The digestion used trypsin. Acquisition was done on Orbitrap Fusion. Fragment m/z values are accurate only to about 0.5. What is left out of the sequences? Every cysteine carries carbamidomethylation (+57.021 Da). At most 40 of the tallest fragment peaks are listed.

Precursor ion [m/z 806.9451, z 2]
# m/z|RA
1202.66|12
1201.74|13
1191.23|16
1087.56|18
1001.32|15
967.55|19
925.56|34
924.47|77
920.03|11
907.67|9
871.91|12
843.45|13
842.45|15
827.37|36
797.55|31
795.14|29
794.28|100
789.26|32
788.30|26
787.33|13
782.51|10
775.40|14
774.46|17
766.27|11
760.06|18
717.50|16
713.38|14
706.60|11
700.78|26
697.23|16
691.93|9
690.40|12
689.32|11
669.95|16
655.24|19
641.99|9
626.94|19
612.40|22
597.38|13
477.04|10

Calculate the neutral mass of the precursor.
It is 1611.876 Da, since (m/z − 1.00728) × 2 gives that value.

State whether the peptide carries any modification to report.
No modification to report.

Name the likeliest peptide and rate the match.
#1 VLAQNYPNTPGLAVR 99%

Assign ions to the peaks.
{"924.47": "y9", "827.37": "y8", "925.56": "y9 isotope", "797.55": "p-H2O++", "700.78": "y13++", "612.40": "y6", "1087.56": "y10", "1001.32": "b9", "713.38": "y7", "689.32": "b6"}